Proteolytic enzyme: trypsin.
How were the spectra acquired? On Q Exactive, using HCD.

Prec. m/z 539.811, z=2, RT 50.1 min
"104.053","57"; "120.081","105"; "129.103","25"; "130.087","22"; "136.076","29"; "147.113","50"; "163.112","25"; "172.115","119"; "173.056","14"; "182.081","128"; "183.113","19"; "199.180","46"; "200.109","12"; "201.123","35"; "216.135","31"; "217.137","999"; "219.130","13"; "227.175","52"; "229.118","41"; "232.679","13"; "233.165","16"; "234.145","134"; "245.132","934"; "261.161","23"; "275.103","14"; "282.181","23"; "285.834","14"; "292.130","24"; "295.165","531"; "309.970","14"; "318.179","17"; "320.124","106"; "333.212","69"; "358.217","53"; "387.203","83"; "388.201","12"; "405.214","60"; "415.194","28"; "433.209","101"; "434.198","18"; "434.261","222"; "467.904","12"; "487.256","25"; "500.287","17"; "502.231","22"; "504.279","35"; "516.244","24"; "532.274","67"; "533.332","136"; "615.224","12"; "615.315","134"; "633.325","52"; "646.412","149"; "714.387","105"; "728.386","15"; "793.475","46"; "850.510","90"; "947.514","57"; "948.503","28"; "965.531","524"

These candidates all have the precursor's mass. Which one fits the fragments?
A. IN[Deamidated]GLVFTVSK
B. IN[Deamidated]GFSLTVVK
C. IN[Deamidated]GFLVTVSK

Which one? C, IN[Deamidated]GFLVTVSK. Matched b and y ion counts: 8 for A, 8 for B and 11 for C.

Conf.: firm, 99%
Annotation: 965.531 -> y9, 434.261 -> y4, 646.412 -> y6, 533.332 -> y5, 234.145 -> y2, 320.124 -> N[Deamidated]GF internal, 120.081 -> immonium F, 433.209 -> b4, 850.510 -> y8, 333.212 -> y3, 405.214 -> a4, 947.514 -> y9-H2O, 147.113 -> y1, 793.475 -> y7, 229.118 -> b2, 201.123 -> a2, 216.135 -> y2-H2O, 948.503 -> y9-NH3, 415.194 -> b4-H2O, 129.103 -> y1-H2O, 130.087 -> y1-NH3, 318.179 -> GFL internal